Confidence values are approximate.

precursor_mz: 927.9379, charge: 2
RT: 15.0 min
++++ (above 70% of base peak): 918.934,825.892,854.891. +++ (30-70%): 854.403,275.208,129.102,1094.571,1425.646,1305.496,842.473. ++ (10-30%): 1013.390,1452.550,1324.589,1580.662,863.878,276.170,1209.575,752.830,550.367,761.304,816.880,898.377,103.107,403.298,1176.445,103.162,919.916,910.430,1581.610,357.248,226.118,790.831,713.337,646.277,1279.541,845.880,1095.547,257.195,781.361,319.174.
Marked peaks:
129.102,y1-H2O
226.118,internal PQ
257.195,y2-H2O
275.208,y2
276.170,internal FK
403.298,y3
550.367,y4
646.277,b6
713.337,y11^2
761.304,b7
790.831,b13^2
816.880,y13-H2O^2
825.892,y13^2
842.473,y6
845.880,b14-H2O^2
854.403,y14^2
854.891,b14^2
898.377,b8
918.934,precursor-H2O^2
1013.390,b9
1094.571,y8
1176.445,b10
1209.575,y9
1305.496,b11
1324.589,y10
1425.646,y11
1452.550,b12
1580.662,b13
Assignment: FGPQTDDHDYEFKKK (almost certain)
Calculated mass: 1853.8584 Da
Matched intensity: 84%
Protein match: Translation initiation factor IF-3 (Celly_2406, F0RHF7)
Measured neutral mass: 1853.861 Da

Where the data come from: The study covers Cellulophaga lytica and Pseudosulfitobacter pseudonitzschiae. The sample: material: cells from agar colonies; medium: RMAR agar (1.2% agar). Enzyme used for proteolysis: trypsin. These are HCD spectra acquired on Orbitrap Exploris 480.